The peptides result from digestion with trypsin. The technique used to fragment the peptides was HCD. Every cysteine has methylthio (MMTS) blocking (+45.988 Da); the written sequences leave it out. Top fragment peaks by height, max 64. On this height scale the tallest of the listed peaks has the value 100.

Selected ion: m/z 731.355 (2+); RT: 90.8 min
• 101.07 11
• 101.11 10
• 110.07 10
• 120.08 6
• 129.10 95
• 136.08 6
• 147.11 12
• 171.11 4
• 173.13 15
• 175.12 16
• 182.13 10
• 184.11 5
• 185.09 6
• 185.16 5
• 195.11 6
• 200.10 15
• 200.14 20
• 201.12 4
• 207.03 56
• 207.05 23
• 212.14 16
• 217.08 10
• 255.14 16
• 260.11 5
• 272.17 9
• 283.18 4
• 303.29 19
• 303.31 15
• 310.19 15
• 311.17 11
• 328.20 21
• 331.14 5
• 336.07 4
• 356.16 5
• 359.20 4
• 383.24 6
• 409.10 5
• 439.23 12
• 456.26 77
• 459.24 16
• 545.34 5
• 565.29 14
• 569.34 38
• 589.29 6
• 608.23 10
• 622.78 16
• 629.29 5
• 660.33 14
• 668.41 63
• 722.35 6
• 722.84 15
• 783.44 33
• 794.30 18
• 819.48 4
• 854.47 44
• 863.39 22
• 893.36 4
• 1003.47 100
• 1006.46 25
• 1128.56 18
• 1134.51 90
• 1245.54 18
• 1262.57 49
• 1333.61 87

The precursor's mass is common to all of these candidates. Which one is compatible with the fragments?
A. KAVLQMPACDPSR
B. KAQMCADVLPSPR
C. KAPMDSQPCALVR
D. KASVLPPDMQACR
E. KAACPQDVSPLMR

Result: B, KAQMCADVLPSPR. In terms of matched b and y ions, the counts are 5 for A, 19 for B, 4 for C, 4 for D and 4 for E.

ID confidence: firm
Fragment assignments: y9 at 1003.47, y10 at 1134.51, y12 at 1333.61, y4 at 456.26, y6 at 668.41, y11 at 1262.57, y8 at 854.47, y5 at 569.34, y7 at 783.44, b9 at 1006.46, b3 at 328.20, b2 at 200.14, b7 at 794.30, y11-NH3 at 1245.54, y11-H2O++ at 622.78, y1 at 175.12, b4 at 459.24, y2-NH3 at 255.14, b3-H2O at 310.19, precursor-NH3++ at 722.84, int. AQ at 200.10, y4-NH3 at 439.23, Q immonium at 101.07, b3-NH3 at 311.17, a1 at 101.11, b5 at 608.23, b2-H2O at 182.13, y2 at 272.17, int. PS at 185.09, precursor-H2O++ at 722.35, int. AQM at 331.14, int. QM at 260.11, int. QMC at 409.10, b8 at 893.36, int. CAD at 336.07, y3 at 359.20